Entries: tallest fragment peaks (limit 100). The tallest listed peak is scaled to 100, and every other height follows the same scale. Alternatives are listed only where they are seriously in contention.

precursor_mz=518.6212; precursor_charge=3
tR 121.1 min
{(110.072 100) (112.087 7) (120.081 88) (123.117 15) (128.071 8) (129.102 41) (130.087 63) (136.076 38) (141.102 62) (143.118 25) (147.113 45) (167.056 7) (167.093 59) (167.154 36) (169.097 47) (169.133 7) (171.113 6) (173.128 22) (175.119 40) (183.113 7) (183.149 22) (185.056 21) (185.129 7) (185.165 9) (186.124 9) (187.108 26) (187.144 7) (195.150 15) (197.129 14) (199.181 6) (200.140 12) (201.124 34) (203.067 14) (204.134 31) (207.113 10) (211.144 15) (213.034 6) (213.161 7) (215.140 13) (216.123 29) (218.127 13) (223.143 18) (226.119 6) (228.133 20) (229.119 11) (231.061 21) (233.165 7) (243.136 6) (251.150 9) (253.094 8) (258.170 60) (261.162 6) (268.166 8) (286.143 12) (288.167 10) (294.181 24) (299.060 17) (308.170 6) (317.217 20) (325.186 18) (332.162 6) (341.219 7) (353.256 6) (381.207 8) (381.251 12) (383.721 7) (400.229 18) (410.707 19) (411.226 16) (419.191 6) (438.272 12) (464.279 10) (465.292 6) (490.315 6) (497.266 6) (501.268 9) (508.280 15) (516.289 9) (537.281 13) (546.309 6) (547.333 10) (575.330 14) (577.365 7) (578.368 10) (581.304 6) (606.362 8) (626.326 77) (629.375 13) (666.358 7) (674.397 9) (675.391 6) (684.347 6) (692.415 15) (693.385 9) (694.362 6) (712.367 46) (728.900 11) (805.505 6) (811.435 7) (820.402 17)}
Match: PAPLNLHVPAYSFK (prob. 99%)
Elemental formula: C75H112N18O18; Monoisotopic mass: 1552.8402 Da; Mass error: +1.0 ppm; Intensity explained: 38%; Neutral mass: 1552.842 Da
Fragment ions: 147.113 y1 +K, 294.181 y2 +F, 712.367 y6, 811.435 y7 +V, 693.385 y12++, 728.900 y13++ +A, 169.097 b2 +PA, 606.362 b6, 129.102 y1-H2O, 130.087 y1-NH3, 694.362 y6-H2O, 141.102 a2, 578.368 a6, 268.166 int(VPA), 325.186 int(PLN), 332.162 int(PAY), 341.219 int(LNL), 419.191 int(PAYS), 438.272 int(PLNL), 575.330 int(PLNLH), 674.397 int(PLNLHV), 110.072 H immonium, 120.081 F immonium, 136.076 Y immonium

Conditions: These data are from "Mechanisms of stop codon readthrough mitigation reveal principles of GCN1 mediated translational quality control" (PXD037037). Species in the dataset: Caenorhabditis elegans and Homo sapiens. The sample was digested using trypsin. Setup: Q Exactive HF, HCD.